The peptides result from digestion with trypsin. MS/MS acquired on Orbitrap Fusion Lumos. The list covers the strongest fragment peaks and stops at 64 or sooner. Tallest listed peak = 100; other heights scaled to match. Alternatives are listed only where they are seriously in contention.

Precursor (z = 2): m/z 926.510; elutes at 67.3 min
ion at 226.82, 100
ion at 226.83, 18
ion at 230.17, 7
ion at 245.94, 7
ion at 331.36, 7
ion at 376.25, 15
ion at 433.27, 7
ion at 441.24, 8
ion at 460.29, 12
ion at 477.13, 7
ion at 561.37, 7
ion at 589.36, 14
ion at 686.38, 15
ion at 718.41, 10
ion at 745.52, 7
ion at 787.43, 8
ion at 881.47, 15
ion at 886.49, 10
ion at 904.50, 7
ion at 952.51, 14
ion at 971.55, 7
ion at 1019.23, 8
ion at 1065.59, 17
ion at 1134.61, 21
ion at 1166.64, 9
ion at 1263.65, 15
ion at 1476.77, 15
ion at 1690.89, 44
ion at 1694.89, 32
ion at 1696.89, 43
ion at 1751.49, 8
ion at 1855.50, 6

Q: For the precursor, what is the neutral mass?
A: 1851.005 Da, the result of (m/z minus 1.00728) times 2.

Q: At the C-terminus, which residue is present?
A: R (arginine).

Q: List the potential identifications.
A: (+304.21)-AGGVEYAITPEIATR, probability 0.99

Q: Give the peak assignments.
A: 460.29 is y4 | 686.38 is y6 | 787.43 is y7 | 971.55 is y9 | 1134.61 is y10 | 1263.65 is y11 | 1476.77 is y14 | 376.25 is b1 | 433.27 is b2 | 589.36 is b4 | 718.41 is b5 | 881.47 is b6 | 952.51 is b7 | 1065.59 is b8 | 1166.64 is b9 | 561.37 is a4

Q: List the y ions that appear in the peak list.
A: y4, y6, y7, y9, y10, y11 and y14.

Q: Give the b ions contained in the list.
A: b1, b2, b4, b5, b6, b7, b8 and b9.

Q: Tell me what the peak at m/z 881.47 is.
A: m/z 881.47: b6, the first 6 residues (AGGVEY), charge 1+.